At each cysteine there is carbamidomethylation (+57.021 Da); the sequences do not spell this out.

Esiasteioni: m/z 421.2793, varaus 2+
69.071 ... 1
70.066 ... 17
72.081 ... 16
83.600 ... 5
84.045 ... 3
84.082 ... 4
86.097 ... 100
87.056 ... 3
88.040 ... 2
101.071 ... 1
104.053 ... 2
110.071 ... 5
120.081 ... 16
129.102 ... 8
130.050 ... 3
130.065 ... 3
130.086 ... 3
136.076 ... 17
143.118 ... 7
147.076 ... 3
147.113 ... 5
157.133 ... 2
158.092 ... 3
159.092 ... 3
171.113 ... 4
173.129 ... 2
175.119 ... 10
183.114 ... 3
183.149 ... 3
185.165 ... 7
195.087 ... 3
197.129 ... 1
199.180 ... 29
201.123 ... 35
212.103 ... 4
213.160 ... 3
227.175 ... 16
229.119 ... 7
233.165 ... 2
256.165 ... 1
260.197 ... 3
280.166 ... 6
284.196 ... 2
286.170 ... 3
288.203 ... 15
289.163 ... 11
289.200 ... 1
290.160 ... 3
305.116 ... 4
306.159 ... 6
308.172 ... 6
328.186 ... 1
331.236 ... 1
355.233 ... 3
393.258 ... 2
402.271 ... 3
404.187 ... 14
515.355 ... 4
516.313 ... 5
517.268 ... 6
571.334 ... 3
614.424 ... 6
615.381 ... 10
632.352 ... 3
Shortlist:
1. ILVIDIR (favoured, 80%)
Precursor neutral mass: 840.544 Da
Identified fragments: 72.081 imm. V | 86.097 imm. L/I | 88.040 imm. D | 158.092 y1-NH3 | 175.119 y1 | 185.165 int. LV-CO | 199.180 a2 | 201.123 int. ID-CO | 213.160 int. LV | 227.175 b2 | 229.119 int. ID | 288.203 y2 | 328.186 int. VID | 516.313 y4 | 615.381 y5

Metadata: Sample organism: Psylliodes chrysocephalus. Sample conditions: material: whole body, adult females (pool of 4). The peptides come from proteins digested with trypsin. Spectra from Q Exactive, fragmentation method HCD.